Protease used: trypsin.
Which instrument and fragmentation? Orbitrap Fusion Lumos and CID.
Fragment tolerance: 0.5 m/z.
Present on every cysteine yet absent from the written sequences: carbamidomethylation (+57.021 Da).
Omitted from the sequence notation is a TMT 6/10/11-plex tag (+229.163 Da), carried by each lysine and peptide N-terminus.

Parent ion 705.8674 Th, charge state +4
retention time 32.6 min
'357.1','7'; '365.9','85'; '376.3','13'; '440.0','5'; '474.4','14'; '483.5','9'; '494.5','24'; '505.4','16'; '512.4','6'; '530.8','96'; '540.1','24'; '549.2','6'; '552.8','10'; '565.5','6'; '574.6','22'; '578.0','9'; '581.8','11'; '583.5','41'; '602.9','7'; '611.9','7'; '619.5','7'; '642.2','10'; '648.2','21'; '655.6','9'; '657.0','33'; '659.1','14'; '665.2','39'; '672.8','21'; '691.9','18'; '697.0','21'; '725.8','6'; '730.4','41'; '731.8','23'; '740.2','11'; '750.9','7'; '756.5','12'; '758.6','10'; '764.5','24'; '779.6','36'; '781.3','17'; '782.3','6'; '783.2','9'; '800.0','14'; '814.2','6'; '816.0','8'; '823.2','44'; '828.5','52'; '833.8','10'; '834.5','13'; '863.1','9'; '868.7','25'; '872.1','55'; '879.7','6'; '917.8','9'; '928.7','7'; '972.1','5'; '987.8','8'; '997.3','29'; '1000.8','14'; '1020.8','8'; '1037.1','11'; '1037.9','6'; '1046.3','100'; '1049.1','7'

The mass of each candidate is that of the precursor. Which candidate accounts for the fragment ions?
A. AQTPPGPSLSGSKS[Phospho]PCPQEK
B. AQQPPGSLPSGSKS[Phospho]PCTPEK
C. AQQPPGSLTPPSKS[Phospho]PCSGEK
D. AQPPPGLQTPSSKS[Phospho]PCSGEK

Answer: A (AQTPPGPSLSGSKS[Phospho]PCPQEK). b and y ions matched: 26 for A, 4 for B, 3 for C and 2 for D.

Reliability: probable
Fragment annotation:
m/z 365.9: y4 2+
m/z 376.3: y1
m/z 494.5: y6 2+
m/z 505.4: y2
m/z 512.4: b3-H2O
m/z 552.8: y10 3+
m/z 574.6: b10-H2O 2+
m/z 578.0: y7 2+
m/z 581.8: y11 3+
m/z 583.5: b10 2+
m/z 602.9: b11-H2O 2+
m/z 611.9: b11 2+
m/z 619.5: y12 3+
m/z 655.6: b12 2+
m/z 730.4: y4
m/z 750.9: y9-H3PO4 2+
m/z 756.5: y8 2+
m/z 764.5: y17 3+ or b6-NH3
m/z 779.6: y10-H3PO4 2+
m/z 781.3: b6
m/z 782.3: b6 iso1
m/z 800.0: y9 2+
m/z 823.2: y11-H3PO4 2+
m/z 828.5: y10 2+
m/z 834.5: b13 2+
m/z 868.7: b14-H3PO4 2+
m/z 872.1: y11 2+
m/z 879.7: y12-H3PO4 2+
m/z 917.8: b14 2+
m/z 928.7: y12 2+
m/z 997.3: b16-H3PO4 2+
m/z 1020.8: y14 2+
m/z 1037.1: b16-H2O 2+
m/z 1046.3: b16 2+